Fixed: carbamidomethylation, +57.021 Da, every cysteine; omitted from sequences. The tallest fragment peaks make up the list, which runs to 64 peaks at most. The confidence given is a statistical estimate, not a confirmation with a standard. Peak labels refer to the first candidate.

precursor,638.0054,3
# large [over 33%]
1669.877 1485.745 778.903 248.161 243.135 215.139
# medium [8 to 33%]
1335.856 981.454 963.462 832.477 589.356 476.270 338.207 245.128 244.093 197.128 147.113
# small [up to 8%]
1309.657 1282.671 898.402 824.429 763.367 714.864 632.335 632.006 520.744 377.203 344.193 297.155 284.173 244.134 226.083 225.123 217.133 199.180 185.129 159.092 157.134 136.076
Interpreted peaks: y1 147.113 | int LA-CO 157.134 | int LA 185.129 | a2 215.139 | b2-H2O 225.123 | b2 243.135 | y2 248.161 | b3-H2O 338.207 | y3 377.203 | y4 476.270 | y5 589.356 | parent-H2O³⁺ 632.006 | parent-NH3³⁺ 632.335 | y13²⁺ 714.864 | y15²⁺ 778.903 | b16-NH3²⁺ 824.429 | y7 832.477 | b10-H2O 963.462 | b10 981.454 | y14 1485.745 | y16 1669.877
Candidate: ELLAGFAGAEVDKLVETK with a sodium ion in place of a proton (+21.982 Da) (unlocalised)
Match confidence: 90%

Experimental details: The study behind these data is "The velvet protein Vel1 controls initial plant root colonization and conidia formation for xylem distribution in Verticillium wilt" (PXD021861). The sample under study is from Verticillium dahliae JR2. Sample details: strain: JR2; material: mycelium; medium: potato dextrose medium; time: 72 h growth; extract: GFP-Trap affinity pull-down. Protease for the digest: trypsin. Instrument for these spectra: Q Exactive HF. These are deconvoluted peaks, so an ion of higher charge, the precursor included, can appear at its 1+ m/z.